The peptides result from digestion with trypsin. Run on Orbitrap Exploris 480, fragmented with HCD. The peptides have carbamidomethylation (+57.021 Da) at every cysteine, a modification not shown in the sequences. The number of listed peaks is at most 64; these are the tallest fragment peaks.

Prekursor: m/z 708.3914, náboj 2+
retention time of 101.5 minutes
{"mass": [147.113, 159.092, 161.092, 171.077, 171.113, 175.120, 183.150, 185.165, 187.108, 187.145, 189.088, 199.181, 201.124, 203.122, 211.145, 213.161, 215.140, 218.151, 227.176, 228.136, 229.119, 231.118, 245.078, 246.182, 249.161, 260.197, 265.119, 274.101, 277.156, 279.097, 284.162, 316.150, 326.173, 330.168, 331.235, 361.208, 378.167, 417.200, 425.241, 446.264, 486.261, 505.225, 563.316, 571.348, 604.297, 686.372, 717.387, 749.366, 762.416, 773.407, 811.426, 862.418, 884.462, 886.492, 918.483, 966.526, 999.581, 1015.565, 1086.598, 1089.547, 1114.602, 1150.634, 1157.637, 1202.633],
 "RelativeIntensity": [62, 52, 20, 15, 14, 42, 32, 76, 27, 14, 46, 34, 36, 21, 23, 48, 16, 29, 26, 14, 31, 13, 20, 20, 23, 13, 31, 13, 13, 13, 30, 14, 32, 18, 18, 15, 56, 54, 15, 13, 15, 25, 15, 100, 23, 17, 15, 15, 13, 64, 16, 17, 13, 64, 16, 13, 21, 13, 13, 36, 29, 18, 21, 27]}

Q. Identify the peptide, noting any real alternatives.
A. STLDIISDPLDVK
Probability correct: 0.90

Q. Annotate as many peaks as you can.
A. 147.113 is y1, 161.092 is a2, 171.077 is b2-H2O, 189.088 is b2, 246.182 is y2, 284.162 is b3-H2O, 316.150 is ISD internal, 326.173 is DPL internal, 330.168 is TLD internal, 361.208 is y3, 417.200 is b4, 425.241 is PLDV internal, 571.348 is y5, 686.372 is y6, 773.407 is y7, 886.492 is y8, 999.581 is y9, 1114.602 is y10

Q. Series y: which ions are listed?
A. y1, y2, y3, y5, y6, y7, y8, y9 and y10.

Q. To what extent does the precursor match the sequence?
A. Referenced to the computed m/z of 708.3850, the error is +9.0 ppm.

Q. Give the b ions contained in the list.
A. b2 and b4.